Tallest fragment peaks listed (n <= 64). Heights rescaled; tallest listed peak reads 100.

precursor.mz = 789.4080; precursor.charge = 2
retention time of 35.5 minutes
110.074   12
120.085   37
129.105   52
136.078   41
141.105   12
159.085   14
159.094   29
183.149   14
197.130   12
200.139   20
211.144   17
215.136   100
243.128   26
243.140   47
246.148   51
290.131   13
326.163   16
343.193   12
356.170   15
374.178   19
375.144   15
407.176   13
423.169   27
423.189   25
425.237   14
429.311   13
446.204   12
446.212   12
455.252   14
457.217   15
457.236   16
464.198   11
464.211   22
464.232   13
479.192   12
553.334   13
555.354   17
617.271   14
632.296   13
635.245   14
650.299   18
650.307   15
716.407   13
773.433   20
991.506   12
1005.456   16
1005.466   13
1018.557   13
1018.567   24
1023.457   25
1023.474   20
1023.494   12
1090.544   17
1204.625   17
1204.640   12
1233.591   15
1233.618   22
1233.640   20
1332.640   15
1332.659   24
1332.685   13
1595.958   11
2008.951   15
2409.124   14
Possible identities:
* EIMWGYKDPLVNL: near certain, 99%
Modified residues: none; Chemical formula: C74H112N16O20S; Mass error: +3.5 ppm; Explained intensity: 39%; Bond coverage: 7 of 12; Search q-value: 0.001; Source protein: Scavenger receptor class B member 1 (SCARB1, Q8WTV0); Measured neutral mass: 1576.801 Da; Residues whose order the peaks leave open: E1-I2, Y6-D8, P9-L10, N12-L13
Labelled peaks: 246.148 (y2), 555.354 (y5), 1018.557 (y9), 1204.640 (y10), 243.128 (b2), 374.178 (b3), 617.271 (b5), 1023.457 (b8), 1233.591 (b10), 1332.659 (b11), 356.170 (b3-H2O), 446.204 (b7-NH3(2+)), 1005.456 (b8-H2O), 215.136 (a2), 375.144 (internal MWG), 407.176 (internal WGY), 425.237 (internal DPLV), 464.211 (internal GYKD), 136.078 (imm Y), 159.094 (imm W)

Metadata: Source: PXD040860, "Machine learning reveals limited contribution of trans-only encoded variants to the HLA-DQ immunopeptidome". Source species: Homo sapiens. Sample details: run type: fraction series; strain: IHW09004; material: HLA-homozygous B lymphoblastoid cells; medium: RPMI with 15% fetal bovine serum and sodium pyruvate; extract: HLA-DQ-bound peptides (SPVL3 antibody affinity eluate); fraction: RP-HPLC fraction 26. Digestion protocol: none (no protease). Source instrument: TripleTOF 5600.